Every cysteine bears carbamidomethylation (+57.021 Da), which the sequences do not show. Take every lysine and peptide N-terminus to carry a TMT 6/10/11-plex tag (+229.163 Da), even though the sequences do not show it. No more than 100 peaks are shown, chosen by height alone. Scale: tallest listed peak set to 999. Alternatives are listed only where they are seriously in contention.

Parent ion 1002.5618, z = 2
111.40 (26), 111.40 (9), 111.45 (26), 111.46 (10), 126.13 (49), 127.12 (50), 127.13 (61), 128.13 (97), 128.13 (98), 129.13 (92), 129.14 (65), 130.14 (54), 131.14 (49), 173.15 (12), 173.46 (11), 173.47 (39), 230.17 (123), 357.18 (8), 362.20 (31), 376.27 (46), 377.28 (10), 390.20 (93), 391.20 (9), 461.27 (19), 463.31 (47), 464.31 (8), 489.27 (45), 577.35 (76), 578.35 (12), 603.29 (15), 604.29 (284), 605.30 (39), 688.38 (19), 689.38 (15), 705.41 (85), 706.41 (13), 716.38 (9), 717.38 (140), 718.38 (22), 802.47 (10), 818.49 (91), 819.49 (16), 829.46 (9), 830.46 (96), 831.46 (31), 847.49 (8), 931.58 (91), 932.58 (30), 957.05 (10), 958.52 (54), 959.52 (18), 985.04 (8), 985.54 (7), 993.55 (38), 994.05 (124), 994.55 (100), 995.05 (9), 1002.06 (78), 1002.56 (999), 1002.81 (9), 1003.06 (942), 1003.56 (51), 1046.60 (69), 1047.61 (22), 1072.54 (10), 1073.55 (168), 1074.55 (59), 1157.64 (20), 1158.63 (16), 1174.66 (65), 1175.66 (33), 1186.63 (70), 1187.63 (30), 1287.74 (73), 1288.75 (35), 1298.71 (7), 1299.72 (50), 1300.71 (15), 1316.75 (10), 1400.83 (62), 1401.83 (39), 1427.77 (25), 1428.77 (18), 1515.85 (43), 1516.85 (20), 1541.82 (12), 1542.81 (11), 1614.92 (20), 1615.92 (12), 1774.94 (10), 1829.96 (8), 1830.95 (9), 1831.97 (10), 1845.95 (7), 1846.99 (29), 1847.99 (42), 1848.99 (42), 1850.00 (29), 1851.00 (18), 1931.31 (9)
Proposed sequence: CVDILQDILQNSK, secure, 99%
Modifications: only the fixed ones; Chemical formula: C81[13C]8H152N20[15N]2O27S; Calculated monoisotopic mass: 2003.1127 Da; Explained intensity: 91%; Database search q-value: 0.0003; From protein: mitochondrial processing peptidase (CTHT_0055060, G0SBW8); Position in protein: 174-186; Species: Chaetomium thermophilum; Precursor neutral mass: 2003.109 Da
Fragment annotation: {"126.13": "reporter", "127.12": "reporter", "127.13": "reporter", "128.13": "reporter", "128.13": "reporter", "129.13": "reporter", "129.14": "reporter", "130.14": "reporter", "131.14": "reporter", "230.17": "intact tag", "357.18": "int. LQD", "362.20": "a1", "376.27": "y1", "377.28": "y1 iso1", "390.20": "b1", "391.20": "b1 iso1", "461.27": "a2", "463.31": "y2", "464.31": "y2 iso1", "489.27": "b2", "577.35": "y3", "578.35": "y3 iso1", "604.29": "b3", "605.30": "b3 iso1", "688.38": "y4-NH3", "689.38": "a4", "705.41": "y4", "706.41": "y4 iso1", "717.38": "b4", "718.38": "b4 iso1", "802.47": "a5", "818.49": "y5", "819.49": "y5 iso1", "830.46": "b5", "831.46": "b5 iso1", "931.58": "y6", "932.58": "y6 iso1", "958.52": "b6", "959.52": "b6 iso1", "993.55": "parent-H2O^2", "994.05": "parent-NH3^2", "994.55": "parent-NH3^2 iso1", "995.05": "parent-NH3^2 iso2", "1002.56": "parent^2", "1003.06": "parent^2 iso1", "1003.56": "parent^2 iso2", "1046.60": "y7", "1047.61": "y7 iso1", "1073.55": "b7", "1074.55": "b7 iso1", "1157.64": "y8-NH3", "1158.63": "a8", "1174.66": "y8", "1175.66": "y8 iso1", "1186.63": "b8", "1187.63": "b8 iso1", "1287.74": "y9", "1288.75": "y9 iso1", "1299.72": "b9", "1300.71": "b9 iso1", "1400.83": "y10", "1401.83": "y10 iso1", "1427.77": "b10", "1428.77": "b10 iso1", "1515.85": "y11", "1516.85": "y11 iso1", "1541.82": "b11", "1542.81": "b11 iso1", "1614.92": "y12", "1615.92": "y12 iso1"}

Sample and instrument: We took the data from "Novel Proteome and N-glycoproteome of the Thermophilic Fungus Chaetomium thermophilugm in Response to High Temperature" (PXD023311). Material from Thermochaetoides thermophila was analysed. The digest was prepared with trypsin. Mass spectrometer Q Exactive Plus, fragmentation HCD.